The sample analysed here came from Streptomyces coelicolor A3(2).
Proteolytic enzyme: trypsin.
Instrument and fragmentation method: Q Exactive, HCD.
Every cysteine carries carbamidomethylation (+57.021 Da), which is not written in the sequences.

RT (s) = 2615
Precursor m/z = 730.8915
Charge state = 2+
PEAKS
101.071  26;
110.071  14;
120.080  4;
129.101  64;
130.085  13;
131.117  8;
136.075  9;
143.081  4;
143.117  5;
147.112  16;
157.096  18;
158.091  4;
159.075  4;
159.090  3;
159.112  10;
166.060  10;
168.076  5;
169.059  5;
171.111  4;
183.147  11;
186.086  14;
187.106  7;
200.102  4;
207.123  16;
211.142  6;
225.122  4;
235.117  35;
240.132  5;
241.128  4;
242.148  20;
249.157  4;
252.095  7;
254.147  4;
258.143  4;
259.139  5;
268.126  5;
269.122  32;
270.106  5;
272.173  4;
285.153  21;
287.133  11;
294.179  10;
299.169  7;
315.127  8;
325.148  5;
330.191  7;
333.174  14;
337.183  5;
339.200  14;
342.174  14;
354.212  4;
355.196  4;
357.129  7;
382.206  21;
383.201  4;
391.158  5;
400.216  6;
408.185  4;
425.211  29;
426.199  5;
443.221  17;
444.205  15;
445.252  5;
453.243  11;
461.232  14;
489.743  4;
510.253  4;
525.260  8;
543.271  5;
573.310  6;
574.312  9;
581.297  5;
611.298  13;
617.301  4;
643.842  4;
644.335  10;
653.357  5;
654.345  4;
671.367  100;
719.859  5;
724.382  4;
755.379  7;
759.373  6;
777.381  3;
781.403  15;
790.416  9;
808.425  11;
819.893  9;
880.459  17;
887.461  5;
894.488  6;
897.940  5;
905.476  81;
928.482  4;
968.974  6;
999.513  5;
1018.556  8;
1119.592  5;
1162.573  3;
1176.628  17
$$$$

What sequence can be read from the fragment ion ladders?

The precursor m/z of 730.8915 at charge 2+ translates to a neutral mass of 1459.768 Da.

y series read C-terminus first; origin at water plus a proton (19.018):
y1 147.112: +128.094 = K
y(n) 333.174: +186.062 = a mass that would fit W, or A + D, or E + G
y(n) 461.232: +128.058 = Q
y(n) 574.312: +113.080 = L/I
y(n) 671.367: +97.055 = P
y(n) 808.425: +137.058 = H
y(n) 905.476: +97.051 = P
y(n) 1018.556: +113.080 = L/I
y(n) 1176.628: +158.072 = a mass that would fit A + S, or G + T
Taking the last y ion from MH+ leaves 284.15 = a mass that would fit Q + R

Beginning at a proton (1.007), read the b ions from the N-terminus:
b(n) 157.096: +156.089 = a mass that would fit R, or G + V
b(n) 285.153: +128.057 = Q
b(n) 342.174: +57.021 = G
b(n) 443.221: +101.047 = T
b(n) 653.357: +210.136 = a mass that would fit L/I + P
b(n) 790.416: +137.059 = H
b(n) 887.461: +97.045 = P

Partial sequence: {156.089}QGTLPHPLQ{186.062}K. Each L may be isoleucine.

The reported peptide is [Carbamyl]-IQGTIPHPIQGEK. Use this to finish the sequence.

[Carbamyl]-I weighs 156.090, for the gap of 156.089.
GE weighs 186.064, for the gap of 186.062.
Peptide mass: 1459.778 Da (calculated).

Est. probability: 90%
Ion assignments:
101.07 → imm Q
110.07 → imm H
129.10 → a1
130.09 → y1-17
147.11 → y1
157.10 → b1
158.09 → internal-QG-28
159.08 → internal-GT
183.15 → internal-IP-28
186.09 → internal-QG
207.12 → internal-PH-28
211.14 → internal-IP
235.12 → internal-PH
242.15 → internal-IQ
258.14 → y2-18
268.13 → b2-17
269.12 → internal-QGT-18
285.15 → b2
287.13 → internal-QGT
299.17 → internal-IQG
315.13 → internal-QGE
325.15 → b3-17
333.17 → y3
339.20 → internal-PIQ
342.17 → b3
400.22 → internal-QGTI
425.21 → b4-18
426.20 → b4-17
443.22 → b4
444.21 → y4-17
445.25 → internal-IPHP
453.24 → y8(2+)
461.23 → y4
525.26 → internal-PIQGE
573.31 → internal-PHPIQ
574.31 → y5
643.84 → y12-18(2+)
644.34 → y12-17(2+)
653.36 → b6
654.35 → y6-17
671.37 → y6
790.42 → b7
808.43 → y7
887.46 → b8
905.48 → y8
1018.56 → y9
1176.63 → y11